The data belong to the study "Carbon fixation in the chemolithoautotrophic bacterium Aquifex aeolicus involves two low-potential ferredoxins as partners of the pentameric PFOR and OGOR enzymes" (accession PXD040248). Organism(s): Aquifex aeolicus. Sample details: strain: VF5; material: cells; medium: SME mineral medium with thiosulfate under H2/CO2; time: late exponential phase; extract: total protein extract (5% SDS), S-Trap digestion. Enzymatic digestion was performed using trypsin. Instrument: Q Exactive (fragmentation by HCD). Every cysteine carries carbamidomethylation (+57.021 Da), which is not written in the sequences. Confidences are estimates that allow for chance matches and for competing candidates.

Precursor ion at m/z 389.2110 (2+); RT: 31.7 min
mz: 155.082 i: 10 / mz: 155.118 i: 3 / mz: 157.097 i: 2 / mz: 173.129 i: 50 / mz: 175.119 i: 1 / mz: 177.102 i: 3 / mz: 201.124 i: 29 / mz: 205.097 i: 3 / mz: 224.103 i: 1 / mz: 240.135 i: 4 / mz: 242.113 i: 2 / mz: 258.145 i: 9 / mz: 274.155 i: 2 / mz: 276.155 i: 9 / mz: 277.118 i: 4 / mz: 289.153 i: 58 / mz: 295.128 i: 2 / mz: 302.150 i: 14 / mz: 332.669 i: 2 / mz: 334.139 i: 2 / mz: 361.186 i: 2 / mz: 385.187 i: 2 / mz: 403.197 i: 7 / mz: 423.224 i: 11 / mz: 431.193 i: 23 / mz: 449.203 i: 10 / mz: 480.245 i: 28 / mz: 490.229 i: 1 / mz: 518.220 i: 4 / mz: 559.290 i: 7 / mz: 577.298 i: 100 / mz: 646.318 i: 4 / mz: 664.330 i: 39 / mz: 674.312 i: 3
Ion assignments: 155.08 -> PG internal; 173.13 -> a2; 177.10 -> GF-CO internal; 201.12 -> b2; 205.10 -> GF internal; 224.10 -> SPG-H2O internal; 242.11 -> SPG internal; 258.15 -> y2-H2O; 276.16 -> y2; 277.12 -> FE internal; 289.15 -> y5++; 302.15 -> PGF internal; 332.67 -> y6++; 334.14 -> GFE internal; 423.22 -> y3; 431.19 -> PGFE internal; 480.25 -> y4; 559.29 -> y5-H2O; 577.30 -> y5; 646.32 -> y6-H2O; 664.33 -> y6
ID: ISPGFEK (very high, 99%)
Formula: C36H56N8O11
Theoretical neutral mass: 776.4069 Da
Error: +0.8 ppm
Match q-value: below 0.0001
Source protein: Ferredoxin oxidoreductase beta subunit (forB2, O67230)
Organism: Aquifex aeolicus
Residues whose order the peaks leave open: E6-K7